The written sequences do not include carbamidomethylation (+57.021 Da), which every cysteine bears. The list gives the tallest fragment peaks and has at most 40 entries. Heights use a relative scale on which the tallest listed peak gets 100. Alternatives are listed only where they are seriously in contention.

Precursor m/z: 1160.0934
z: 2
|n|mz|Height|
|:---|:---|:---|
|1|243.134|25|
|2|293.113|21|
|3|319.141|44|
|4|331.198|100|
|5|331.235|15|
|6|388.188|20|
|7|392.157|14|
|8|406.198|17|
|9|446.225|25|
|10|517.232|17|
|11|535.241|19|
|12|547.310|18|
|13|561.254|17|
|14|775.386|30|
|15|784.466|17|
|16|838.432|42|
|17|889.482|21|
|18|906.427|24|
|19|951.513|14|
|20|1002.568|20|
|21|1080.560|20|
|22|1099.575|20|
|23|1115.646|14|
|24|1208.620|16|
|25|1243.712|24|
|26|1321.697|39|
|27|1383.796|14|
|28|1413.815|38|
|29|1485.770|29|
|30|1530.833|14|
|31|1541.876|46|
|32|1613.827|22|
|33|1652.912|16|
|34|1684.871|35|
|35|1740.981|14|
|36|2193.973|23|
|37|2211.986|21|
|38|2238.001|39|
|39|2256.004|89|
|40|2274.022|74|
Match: NGFMEAQGAGIQIIMQADLALK [high, 90%]
Share of listed intensity explained: 22% | Bond coverage: 9 of 21 | From protein: Fatty acid synthase subunit alpha (FAS2, P19097) | Location: 1374-1395 | Species: Saccharomyces cerevisiae | Observed mass: 2318.172 Da | Residues the ladder does not order: N1-F3, M4-E5, A6-Q7, G8-A9, G10-I11, M15-L19, A20-K22
Fragment annotation: 319.141 b3, 331.235 y3, 889.482 y8, 1002.568 y9, 1115.646 y10, 1243.712 y11, 1413.815 y13, 1541.876 y15, 1652.912 y16-NH3, 1740.981 y17

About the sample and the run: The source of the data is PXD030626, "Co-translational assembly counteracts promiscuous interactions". The sample was taken from Saccharomyces cerevisiae. The sample: material: affinity pull-down eluate. The proteins underwent trypsin digestion. Analysis was carried out on Orbitrap Fusion Lumos. Peaks come from MaxQuant's processed lists, in which most multiply charged fragments are given as 1+.